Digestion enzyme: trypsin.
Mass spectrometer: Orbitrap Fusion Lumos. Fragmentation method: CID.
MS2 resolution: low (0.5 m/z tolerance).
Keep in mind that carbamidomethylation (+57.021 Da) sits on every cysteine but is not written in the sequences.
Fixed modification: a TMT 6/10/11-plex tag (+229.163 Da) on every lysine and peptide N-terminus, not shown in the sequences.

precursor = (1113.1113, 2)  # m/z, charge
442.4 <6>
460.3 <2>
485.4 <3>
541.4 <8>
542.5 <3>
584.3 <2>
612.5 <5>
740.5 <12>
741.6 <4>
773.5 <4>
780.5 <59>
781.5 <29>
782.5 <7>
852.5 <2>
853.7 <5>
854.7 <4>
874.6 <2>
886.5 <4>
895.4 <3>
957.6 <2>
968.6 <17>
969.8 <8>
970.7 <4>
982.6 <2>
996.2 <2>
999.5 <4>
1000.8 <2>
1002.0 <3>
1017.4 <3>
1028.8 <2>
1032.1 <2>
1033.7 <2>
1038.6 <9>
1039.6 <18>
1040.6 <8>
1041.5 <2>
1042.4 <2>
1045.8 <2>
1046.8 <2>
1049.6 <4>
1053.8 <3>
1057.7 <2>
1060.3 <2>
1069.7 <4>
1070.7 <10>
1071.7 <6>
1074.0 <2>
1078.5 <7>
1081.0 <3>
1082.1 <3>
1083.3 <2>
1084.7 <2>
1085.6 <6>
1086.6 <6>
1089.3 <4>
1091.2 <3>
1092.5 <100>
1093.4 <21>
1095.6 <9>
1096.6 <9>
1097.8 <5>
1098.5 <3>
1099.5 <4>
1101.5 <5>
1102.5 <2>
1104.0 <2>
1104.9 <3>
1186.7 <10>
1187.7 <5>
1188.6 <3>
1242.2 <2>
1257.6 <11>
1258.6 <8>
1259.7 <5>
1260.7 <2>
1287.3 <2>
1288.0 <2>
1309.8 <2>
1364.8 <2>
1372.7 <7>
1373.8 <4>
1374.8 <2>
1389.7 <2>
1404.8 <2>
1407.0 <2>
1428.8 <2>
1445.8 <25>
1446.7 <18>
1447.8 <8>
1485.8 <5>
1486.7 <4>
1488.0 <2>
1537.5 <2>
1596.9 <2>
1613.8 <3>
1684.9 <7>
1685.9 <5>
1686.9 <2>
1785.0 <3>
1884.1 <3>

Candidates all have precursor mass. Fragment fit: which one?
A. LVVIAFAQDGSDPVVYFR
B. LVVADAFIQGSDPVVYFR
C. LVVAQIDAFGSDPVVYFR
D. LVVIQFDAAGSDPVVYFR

C, which is LVVAQIDAFGSDPVVYFR. Matched b and y ion counts: 12 for A, 13 for B, 19 for C and 12 for D.

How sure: very high
Annotated peaks: 442.4 b2+ | 485.4 y3+ | 541.4 b3+ | 542.5 b3+ isotope | 584.3 y4+ | 612.5 b4+ | 740.5 b5+ | 741.6 b5+ isotope | 780.5 y6+ | 781.5 y6+ isotope | 853.7 b6+ | 895.4 y7+ | 968.6 b7+ | 969.8 b7+ isotope | 982.6 y8+ | 1039.6 b8+ or y9+ | 1186.7 b9+ | 1187.7 b9+ isotope | 1257.6 y11+ | 1258.6 y11+ isotope | 1372.7 y12+ | 1373.8 y12+ isotope | 1428.8 b12-NH3+ | 1445.8 b12+ | 1446.7 b12+ isotope | 1485.8 y13+ | 1486.7 y13+ isotope | 1613.8 y14+ | 1684.9 y15+ | 1685.9 y15+ isotope